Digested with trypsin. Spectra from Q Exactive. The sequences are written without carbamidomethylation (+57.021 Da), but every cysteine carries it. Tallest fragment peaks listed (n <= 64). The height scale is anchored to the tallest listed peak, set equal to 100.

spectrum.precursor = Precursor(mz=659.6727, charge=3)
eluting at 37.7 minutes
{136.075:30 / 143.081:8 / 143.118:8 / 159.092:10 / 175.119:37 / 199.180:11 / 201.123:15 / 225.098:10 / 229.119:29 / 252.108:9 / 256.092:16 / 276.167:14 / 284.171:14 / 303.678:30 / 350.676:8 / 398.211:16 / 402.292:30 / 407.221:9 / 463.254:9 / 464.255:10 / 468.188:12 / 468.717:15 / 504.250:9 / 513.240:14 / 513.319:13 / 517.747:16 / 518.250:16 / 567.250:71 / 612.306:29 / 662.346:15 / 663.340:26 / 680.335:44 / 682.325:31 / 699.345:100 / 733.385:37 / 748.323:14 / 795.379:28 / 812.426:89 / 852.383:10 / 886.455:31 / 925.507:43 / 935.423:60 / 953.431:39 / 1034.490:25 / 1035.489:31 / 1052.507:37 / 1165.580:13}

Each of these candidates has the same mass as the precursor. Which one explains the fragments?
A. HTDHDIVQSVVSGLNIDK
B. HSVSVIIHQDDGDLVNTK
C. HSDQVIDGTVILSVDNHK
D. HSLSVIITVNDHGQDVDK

Option: C; peptide: HSDQVIDGTVILSVDNHK.

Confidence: high, 99%
Fragment annotation: 201.123 (int(TV)) | 225.098 (b2) | 229.119 (int(ID)) | 252.108 (int(NH)) | 284.171 (y2) | 398.211 (y3) | 463.254 (y8^2) | 468.188 (b4) | 513.240 (y4) | 517.747 (b10-H2O^2) | 518.250 (b10-H2O^2+i) | 567.250 (b5) | 612.306 (y5) | 680.335 (b6) | 682.325 (y6-NH3) | 699.345 (y6) | 812.426 (y7) | 852.383 (b8) | 925.507 (y8) | 935.423 (b9-H2O) | 953.431 (b9) | 1034.490 (b10-H2O) | 1035.489 (b10-H2O+i) | 1052.507 (b10) | 1165.580 (b11)